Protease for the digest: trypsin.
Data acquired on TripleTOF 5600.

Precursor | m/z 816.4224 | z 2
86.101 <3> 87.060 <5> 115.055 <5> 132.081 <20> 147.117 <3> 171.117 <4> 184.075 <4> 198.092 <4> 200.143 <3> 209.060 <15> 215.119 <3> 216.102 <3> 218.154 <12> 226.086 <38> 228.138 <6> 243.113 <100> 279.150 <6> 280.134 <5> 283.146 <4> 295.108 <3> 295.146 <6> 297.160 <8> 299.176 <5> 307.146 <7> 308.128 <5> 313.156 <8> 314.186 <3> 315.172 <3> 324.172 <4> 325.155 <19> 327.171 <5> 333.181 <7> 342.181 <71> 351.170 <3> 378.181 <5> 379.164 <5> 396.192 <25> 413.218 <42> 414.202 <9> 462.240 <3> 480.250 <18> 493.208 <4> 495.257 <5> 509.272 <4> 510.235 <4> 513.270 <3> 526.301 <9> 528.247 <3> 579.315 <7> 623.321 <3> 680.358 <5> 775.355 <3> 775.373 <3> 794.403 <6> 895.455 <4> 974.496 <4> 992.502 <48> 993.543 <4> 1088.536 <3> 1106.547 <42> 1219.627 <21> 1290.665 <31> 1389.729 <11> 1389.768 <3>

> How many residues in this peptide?
Residues: 15.

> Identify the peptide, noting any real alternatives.
NQVAINPTNTVFDAK, almost certain

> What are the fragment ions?
218.154 is y2+, 226.086 is b2-NH3+, 243.113 is b2+, 314.186 is a3+, 315.172 is y3-H2O+, 324.172 is b3-H2O+, 325.155 is b3-NH3+, 333.181 is y3+, 342.181 is b3+, 396.192 is b4-NH3+, 413.218 is b4+, 414.202 is int(PTNT), 462.240 is y4-H2O+, 480.250 is y4+, 509.272 is b5-NH3+, 513.270 is int(PTNTV), 526.301 is b5+, 579.315 is y5+, 623.321 is b6-NH3+, 680.358 is y6+, 794.403 is y7+, 895.455 is y8+, 974.496 is y9-H2O+, 992.502 is y9+, 1088.536 is y10-H2O+, 1106.547 is y10+, 1219.627 is y11+, 1290.665 is y12+, 1389.729 is y13+

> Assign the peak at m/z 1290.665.
m/z 1290.665 is identified as y12+, representing the last 12 residues (AINPTNTVFDAK), charge 1+.

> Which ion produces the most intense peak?
m/z 243.113 represents b2+, namely the first 2 residues (NQ), charge 1+.

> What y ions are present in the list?
y2, y3, y4, y5, y6, y7, y8, y9, y10, y11, y12 and y13.

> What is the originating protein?
Heat shock cognate 71 kDa protein (HSPA8_1, A0A6A5DFC0), residues 55 to 69.